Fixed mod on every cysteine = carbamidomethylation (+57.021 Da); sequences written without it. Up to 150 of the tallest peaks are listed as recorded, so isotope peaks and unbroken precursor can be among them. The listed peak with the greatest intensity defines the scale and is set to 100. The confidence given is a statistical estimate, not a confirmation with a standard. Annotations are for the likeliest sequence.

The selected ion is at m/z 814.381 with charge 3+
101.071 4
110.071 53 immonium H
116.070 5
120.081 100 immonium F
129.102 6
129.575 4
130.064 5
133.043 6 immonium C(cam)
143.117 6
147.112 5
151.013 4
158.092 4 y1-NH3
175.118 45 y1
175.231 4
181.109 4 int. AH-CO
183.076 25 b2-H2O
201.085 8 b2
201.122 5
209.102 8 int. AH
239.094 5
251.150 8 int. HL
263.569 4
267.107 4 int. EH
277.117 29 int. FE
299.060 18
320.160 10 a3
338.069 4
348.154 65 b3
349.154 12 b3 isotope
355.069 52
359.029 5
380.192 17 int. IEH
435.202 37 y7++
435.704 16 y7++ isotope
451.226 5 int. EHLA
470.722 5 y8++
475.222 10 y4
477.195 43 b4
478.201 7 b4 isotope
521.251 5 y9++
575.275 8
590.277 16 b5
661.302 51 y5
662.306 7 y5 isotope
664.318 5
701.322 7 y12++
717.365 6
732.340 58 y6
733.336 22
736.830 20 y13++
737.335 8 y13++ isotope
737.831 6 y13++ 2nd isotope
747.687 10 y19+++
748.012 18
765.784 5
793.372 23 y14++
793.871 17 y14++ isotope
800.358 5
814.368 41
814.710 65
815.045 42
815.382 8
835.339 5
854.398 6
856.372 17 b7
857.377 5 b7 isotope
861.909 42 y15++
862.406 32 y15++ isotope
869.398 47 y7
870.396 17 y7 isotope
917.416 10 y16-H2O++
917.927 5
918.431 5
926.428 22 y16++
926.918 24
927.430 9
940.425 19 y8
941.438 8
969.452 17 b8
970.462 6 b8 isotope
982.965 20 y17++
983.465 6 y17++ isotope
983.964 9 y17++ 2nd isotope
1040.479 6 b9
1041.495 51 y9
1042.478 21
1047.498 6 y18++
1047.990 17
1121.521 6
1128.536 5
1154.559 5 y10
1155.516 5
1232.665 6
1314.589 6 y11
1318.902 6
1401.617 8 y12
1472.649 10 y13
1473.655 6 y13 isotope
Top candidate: [+42.0106]-SAFEIEHLASCITAHAWNADR (very strong)
Modified residues: acetylation on the N-terminus
Chemical formula: C106H157N31O34S
Calculated monoisotopic mass: 2440.1230 Da
Share of listed intensity explained: 70%
Protein match: Actin-related protein 2/3 complex subunit 1 (arcA, O96622)
Protein's organism: Dictyostelium discoideum
Neutral mass: 2440.121 Da

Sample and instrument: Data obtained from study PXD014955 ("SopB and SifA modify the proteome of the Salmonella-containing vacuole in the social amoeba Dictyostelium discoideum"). Organisms in this study: Dictyostelium discoideum and Salmonella enterica subsp. enterica serovar Typhimurium str. 14028S. Sample details: fraction: gel slice 7. Digest: trypsin. Instrument and fragmentation method: Q Exactive, HCD.